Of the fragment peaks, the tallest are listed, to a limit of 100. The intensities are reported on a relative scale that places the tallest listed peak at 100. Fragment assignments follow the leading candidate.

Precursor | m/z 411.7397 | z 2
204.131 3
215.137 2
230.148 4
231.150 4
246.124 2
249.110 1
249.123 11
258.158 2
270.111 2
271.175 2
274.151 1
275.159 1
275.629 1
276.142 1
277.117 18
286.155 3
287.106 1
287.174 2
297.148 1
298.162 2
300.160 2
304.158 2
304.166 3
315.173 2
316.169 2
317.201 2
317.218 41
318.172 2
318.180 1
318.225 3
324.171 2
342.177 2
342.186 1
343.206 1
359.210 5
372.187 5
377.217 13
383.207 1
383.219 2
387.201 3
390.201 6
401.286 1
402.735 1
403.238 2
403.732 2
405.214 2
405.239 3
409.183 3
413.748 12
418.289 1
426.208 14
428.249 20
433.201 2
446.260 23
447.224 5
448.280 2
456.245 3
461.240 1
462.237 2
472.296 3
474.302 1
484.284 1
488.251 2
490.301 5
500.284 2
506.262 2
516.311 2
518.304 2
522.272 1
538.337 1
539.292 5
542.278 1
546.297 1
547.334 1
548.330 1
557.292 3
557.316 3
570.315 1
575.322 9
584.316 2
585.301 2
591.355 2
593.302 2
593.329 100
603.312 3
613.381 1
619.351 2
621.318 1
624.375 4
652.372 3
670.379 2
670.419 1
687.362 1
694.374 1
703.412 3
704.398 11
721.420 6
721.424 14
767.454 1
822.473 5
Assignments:
y2 +GK	204.131
y3 +L	317.218
y4 +E	446.260
y5 +F	593.329
y6 +K	721.424
b2 +TK	230.148
b3 +F	377.217
b4 +E	506.262
b5 +L	619.351
y4-18	428.249
y5-18	575.322
y6-18	703.412
y6-17	704.398
b3-18	359.210
b4-18	488.251
precursor-18^2	402.735
precursor	822.473
int. FE-28	249.123
int. FE	277.117
int. KFE-18	387.201
int. FEL	390.201
int. KFE	405.214
int. FELG	447.224
Sequence: TKFELGK 99%
Precursor mass error: +0.2 ppm; Explained intensity: 63%; Bonds covered: 5 of 6; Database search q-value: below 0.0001; Protein match: DNA gyrase subunit A (gyrA, A0A0H3C8L4); Position in protein: 374-380; Neutral mass: 821.465 Da; Order not fixed by the main ion series: G6-K7

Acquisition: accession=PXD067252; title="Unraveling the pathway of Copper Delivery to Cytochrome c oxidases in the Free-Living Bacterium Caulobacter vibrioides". Sample organism: Caulobacter vibrioides NA1000. Recorded for this sample: strain: NA1000; material: whole cells. For digestion, trypsin was used. For these measurements the instrument was timsTOF Pro.